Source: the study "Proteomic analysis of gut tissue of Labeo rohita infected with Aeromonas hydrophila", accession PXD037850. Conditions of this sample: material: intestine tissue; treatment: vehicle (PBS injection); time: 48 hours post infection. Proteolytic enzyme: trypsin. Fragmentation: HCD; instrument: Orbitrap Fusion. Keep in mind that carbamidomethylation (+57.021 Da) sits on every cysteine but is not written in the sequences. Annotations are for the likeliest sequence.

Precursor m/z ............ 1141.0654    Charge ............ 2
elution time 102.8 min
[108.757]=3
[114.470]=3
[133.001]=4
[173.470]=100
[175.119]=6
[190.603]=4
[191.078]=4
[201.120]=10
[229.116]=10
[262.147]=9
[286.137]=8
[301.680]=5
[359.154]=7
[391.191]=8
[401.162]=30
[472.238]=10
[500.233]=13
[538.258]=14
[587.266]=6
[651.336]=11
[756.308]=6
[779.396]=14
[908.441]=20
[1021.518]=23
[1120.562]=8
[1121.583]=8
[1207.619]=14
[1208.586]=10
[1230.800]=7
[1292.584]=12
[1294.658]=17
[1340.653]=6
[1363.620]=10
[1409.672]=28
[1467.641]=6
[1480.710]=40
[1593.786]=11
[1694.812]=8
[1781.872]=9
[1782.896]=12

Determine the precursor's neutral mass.
It is 2280.116 Da, since (m/z − 1.00728) × 2 gives that value.

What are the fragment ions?
y1 at 175.119; a2 at 201.120; b2 at 229.116; y2 at 262.147; b3 at 286.137; int. GDVS at 359.154; y3 at 391.191; b4 at 401.162; a5 at 472.238; b5 at 500.233; y4 at 538.258; b6 at 587.266; y5 at 651.336; y6 at 779.396; y7 at 908.441; y8 at 1021.518; y10 at 1207.619; y11 at 1294.658; y12 at 1409.672; y13 at 1480.710; y14 at 1593.786; y15 at 1694.812; y16 at 1781.872

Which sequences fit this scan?
DLGDVSTLADSSVIEQLFESR, confident, 99%

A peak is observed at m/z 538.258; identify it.
m/z: 538.258 | Ion: y4 | Description: the last 4 residues (FESR), charge 1+

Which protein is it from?
Acetyl-coenzyme A synthetase (ROHU_030178, A0A498LU80), residues 786 to 806; the same sequence is also encoded elsewhere (other genes: 2).